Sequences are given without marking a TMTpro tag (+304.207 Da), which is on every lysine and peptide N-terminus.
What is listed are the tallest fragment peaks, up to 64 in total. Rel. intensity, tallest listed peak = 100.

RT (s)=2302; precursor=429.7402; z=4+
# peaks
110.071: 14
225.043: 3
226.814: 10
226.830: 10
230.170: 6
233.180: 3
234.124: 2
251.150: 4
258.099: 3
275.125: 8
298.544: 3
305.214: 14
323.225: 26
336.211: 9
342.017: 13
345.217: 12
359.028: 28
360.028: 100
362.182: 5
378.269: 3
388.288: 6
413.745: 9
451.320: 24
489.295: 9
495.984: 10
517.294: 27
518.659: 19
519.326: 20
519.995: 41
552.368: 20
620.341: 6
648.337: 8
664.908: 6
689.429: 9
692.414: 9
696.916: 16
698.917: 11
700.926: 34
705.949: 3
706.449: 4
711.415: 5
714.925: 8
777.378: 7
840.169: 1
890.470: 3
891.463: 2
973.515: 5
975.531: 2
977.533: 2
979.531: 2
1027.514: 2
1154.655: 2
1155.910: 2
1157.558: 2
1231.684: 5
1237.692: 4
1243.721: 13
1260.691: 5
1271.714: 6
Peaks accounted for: y1 = 451.320; y2 = 552.368; y3 = 689.429; y3^2 = 345.217; y4^2 = 413.745; b2 = 517.294; b3 = 648.337; b4 = 777.378; b5 = 890.470; b6 = 1027.514; y3-H2O^2 = 336.211; a2 = 489.295; a3 = 620.341; immonium H = 110.071; tag ion = 305.214
Sequence: Q[Ammonia-loss]TMEIHHTK, 75%
Observed mass: 1714.932 Da

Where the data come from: The peptides result from digestion with trypsin. Run on Orbitrap Fusion Lumos.